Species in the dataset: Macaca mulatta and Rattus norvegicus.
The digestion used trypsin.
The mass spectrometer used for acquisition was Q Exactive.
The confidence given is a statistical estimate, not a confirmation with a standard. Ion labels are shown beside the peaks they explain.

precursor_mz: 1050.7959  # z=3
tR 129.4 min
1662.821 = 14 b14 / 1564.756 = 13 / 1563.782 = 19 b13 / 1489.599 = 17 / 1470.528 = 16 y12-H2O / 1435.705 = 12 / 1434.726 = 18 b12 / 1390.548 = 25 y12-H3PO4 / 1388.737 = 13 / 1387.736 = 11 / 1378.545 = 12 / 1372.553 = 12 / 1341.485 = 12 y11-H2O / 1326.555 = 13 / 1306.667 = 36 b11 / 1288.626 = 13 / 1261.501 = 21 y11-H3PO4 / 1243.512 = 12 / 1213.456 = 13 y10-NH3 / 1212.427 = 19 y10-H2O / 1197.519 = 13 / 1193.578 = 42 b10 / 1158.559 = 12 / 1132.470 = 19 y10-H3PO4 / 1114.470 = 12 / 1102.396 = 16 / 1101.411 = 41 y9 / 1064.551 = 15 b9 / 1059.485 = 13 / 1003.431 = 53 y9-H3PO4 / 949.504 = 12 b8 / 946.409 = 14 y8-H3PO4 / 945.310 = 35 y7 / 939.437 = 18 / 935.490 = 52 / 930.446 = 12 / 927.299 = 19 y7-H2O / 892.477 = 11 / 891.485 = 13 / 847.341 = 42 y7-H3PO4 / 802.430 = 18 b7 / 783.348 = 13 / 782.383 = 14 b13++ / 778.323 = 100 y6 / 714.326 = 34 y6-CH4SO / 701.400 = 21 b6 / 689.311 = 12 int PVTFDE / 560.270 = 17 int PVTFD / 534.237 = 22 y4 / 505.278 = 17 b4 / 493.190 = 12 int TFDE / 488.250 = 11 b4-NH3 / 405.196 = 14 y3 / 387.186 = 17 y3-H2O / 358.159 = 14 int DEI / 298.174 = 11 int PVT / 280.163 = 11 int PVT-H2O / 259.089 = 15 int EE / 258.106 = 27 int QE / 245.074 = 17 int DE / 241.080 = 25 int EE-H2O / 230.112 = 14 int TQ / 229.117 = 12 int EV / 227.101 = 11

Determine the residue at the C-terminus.
It is lysine (K).

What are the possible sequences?
1. FKTQPVTFDEIQEVEEEGVS[Phospho]PM[Oxidation]EEEK [firm, 99%]

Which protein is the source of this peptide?
Uncharacterized protein C11orf96 homolog (Ag2, A8IHN8, Rattus norvegicus), residues 173 to 198 (shared; other genes: 2).